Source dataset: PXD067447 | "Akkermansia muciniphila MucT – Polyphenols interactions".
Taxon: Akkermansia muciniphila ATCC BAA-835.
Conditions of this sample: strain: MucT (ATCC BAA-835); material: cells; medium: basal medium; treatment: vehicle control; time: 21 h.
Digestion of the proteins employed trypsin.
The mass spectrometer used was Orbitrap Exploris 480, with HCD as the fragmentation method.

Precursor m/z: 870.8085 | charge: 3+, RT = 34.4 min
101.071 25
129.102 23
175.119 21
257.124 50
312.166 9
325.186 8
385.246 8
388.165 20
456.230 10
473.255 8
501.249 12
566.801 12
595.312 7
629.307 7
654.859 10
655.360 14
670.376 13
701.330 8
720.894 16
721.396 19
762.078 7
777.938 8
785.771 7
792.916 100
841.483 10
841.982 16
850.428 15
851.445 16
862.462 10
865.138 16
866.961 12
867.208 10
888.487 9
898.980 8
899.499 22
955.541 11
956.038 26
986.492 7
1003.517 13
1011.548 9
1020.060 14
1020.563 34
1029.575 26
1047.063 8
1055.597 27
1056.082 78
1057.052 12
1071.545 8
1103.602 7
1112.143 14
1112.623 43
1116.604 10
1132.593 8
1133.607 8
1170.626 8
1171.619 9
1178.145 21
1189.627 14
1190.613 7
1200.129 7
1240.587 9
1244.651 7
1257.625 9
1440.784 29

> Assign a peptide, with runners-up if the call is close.
AGQMLAEIDKLPVQLDVQRAEASK, 0.90

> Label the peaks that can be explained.
257.124 = b3+ | 1020.563 = y18++ M+1 | 1440.784 = y13+ | 101.071 = a2+ | 129.102 = y1-H2O+ | 388.165 = b4+ | 721.396 = y13++ M+1 | 841.982 = y15++ M+1 | 720.894 = y13++ | 1020.060 = y18++ | 1003.517 = y9+ | 501.249 = b5+ | 955.541 = y17++ | 1116.604 = y10+ | 841.483 = y15++ | 888.487 = y8+ | 1011.548 = y18-NH3++ | 1170.626 = b11+ | 325.186 = internal-PVQ | 473.255 = a5+ | 701.330 = b7+ | 1047.063 = y19-NH3++ | 1103.602 = y20-NH3++ | 1244.651 = y11+ | 986.492 = y9-NH3+

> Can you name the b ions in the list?
b3, b4, b5, b7 and b11.

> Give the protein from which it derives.
Efflux transporter, RND family, MFP subunit (Amuc_0102, B2ULQ3), residues 90 to 113.